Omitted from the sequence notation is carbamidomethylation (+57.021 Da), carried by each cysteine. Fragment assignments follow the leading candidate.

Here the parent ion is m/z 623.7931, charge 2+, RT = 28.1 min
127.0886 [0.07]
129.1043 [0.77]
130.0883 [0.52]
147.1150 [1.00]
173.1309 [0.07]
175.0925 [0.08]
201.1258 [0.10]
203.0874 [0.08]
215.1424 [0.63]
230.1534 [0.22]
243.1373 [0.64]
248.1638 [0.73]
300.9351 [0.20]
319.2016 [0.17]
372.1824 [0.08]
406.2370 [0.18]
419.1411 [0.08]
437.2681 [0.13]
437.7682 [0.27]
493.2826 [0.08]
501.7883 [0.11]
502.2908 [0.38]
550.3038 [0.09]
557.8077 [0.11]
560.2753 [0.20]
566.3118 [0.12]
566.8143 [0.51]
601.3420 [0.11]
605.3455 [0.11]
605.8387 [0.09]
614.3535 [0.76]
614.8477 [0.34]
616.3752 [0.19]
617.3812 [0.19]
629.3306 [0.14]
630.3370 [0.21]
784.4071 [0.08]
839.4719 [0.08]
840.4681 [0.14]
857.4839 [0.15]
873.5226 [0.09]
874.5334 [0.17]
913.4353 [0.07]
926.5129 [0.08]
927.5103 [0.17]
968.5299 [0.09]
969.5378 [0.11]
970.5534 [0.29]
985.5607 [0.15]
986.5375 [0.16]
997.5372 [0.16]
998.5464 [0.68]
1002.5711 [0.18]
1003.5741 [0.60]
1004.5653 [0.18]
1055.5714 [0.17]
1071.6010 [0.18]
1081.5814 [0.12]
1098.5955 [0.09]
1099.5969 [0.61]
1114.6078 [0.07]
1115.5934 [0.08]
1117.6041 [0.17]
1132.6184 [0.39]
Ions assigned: 129.1043 -> y(1)-18; 130.0883 -> y(1)-17; 147.1150 -> y(1); 175.0925 -> a(2); 203.0874 -> b(2); 230.1534 -> y(2)-18; 248.1638 -> y(2); 784.4071 -> y(7)
Candidate: AMMEAVDHNTK 98%
PTMs: none; Chemical formula: C50H83N15O18S2; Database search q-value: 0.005; Protein match: Histidinol-phosphate aminotransferase (hisC, A0A2X0QL43); Measured neutral mass: 1245.572 Da; Order taken from the database: A1-M2, M3-E4, A5-N9
Likely also present: IEETRPLSATK/2 at m/z 622.86, with 243.1373 -> b(2); 319.2016 -> y(3); 372.1824 -> b(3); 406.2370 -> y(4); 616.3752 -> y(6); 629.3306 -> b(5); 839.4719 -> b(7); 873.5226 -> y(8); 926.5129 -> b(8); 1002.5711 -> y(9); 1098.5955 -> b(10)

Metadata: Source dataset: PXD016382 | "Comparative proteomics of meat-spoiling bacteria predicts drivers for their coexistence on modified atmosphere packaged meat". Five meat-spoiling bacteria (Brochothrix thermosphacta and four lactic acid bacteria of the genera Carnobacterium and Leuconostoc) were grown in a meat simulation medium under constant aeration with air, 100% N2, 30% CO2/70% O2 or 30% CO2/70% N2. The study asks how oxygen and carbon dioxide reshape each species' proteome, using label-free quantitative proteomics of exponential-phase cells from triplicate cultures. The sample: material: bacterial cells; medium: meat simulation medium; time: exponential growth phase. Protease: trypsin. Spectra were recorded on Q Exactive HF-X using HCD fragmentation.